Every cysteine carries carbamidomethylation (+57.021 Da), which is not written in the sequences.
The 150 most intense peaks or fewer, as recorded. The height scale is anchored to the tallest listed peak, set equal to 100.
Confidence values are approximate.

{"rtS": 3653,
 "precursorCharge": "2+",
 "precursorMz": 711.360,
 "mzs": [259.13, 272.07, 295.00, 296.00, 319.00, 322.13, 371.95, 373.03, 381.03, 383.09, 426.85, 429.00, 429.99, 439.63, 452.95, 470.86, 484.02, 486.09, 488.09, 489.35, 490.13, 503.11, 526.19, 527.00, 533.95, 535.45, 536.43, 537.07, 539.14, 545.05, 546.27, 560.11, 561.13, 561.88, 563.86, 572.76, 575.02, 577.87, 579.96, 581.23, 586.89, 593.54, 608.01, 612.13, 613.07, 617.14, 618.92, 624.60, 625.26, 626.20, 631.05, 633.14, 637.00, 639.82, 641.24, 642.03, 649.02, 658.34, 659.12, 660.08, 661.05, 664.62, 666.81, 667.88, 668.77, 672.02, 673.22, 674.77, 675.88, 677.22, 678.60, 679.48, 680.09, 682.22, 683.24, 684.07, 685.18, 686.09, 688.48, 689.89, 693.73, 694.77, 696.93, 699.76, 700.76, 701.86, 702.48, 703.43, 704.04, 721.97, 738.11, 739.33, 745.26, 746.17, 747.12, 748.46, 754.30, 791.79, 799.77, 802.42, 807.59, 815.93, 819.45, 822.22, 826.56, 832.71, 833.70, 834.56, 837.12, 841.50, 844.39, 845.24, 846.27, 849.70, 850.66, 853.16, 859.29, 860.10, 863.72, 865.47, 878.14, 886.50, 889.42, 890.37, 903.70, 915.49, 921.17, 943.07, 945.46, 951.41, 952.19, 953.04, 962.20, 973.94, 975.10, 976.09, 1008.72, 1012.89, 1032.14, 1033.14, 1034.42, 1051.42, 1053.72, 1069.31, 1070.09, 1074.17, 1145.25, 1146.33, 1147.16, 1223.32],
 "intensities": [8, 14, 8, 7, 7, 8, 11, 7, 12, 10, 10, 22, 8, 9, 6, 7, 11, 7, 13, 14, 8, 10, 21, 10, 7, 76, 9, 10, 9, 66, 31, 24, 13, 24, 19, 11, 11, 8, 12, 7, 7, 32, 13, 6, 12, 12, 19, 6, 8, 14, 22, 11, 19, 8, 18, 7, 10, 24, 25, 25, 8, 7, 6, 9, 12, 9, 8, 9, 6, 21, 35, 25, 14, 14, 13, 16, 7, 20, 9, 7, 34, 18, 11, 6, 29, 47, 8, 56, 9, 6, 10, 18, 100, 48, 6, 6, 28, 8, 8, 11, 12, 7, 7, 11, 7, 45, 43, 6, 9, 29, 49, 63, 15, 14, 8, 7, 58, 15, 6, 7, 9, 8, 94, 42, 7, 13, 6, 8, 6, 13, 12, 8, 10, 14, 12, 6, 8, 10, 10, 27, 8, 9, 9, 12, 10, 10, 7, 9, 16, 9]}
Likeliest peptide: EM[+15.9949]IGMVSIGDVVR
Certainty: 85%
Could also be: EMIGM[+15.9949]VSIGDVVR 15%
Modifications: oxidation on M2
Calculated monoisotopic mass: 1420.7054 Da
Matched intensity: 21%
Bonds covered: 5 of 12
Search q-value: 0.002
Observed mass: 1420.705 Da
Order not fixed by the main ion series: E1-M5, D10-R13
What each peak is (top candidate):
* 429.00 = b4-H2O
* 429.99 = b4-H2O 13C
* 488.09 = y4
* 545.05 = y5
* 560.11 = b5-H2O
* 658.34 = y6
* 659.12 = b6-H2O
* 677.22 = b6
* 701.86 = precursor-H2O 2+
* 745.26 = y7
* 746.17 = y7 13C
* 844.39 = y8
* 859.29 = b8-H2O
* 860.10 = b8-H2O 13C

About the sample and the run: Protease for the digest: trypsin. Fragmentation mode: CID. MS2 resolution: low (0.5 m/z tolerance).